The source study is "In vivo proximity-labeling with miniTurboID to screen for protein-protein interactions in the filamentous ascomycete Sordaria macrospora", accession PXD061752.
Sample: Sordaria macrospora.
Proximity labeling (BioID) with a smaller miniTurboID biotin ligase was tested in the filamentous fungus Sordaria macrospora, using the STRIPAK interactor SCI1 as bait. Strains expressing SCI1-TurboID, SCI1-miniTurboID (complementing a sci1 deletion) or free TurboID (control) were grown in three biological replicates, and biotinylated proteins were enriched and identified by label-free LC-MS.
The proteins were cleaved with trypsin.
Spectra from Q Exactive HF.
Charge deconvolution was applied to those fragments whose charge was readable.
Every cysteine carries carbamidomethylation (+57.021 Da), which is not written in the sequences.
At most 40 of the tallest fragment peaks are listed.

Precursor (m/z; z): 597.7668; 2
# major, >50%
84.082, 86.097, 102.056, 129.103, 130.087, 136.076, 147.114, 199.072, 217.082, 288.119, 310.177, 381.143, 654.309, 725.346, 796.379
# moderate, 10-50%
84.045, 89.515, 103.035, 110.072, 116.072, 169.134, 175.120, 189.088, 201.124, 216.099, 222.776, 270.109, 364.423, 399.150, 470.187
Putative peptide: (-17.03)-QASEAASQEYK
Reliability: 99%
Molecular formula: C50H75N13O21
Precursor error: -0.8 ppm
Species: Sordaria macrospora
Precursor neutral mass: 1193.519 Da
Order taken from the database: Q1-S3, S7-E9
Ions assigned:
ion	m/z
a_1	84.045
imm. K-NH3	84.082
imm. E	102.056
y_1-H2O	129.103
y_1-NH3	130.087
imm. Y	136.076
y_1	147.114
internal SE-CO	189.088
internal SE-H2O	199.072
internal SQ	216.099
internal SE	217.082
b_3	270.109
internal ASE	288.119
y_2	310.177
b_4-H2O	381.143
b_4	399.150
b_5	470.187
y_5	654.309
y_6	725.346
y_7	796.379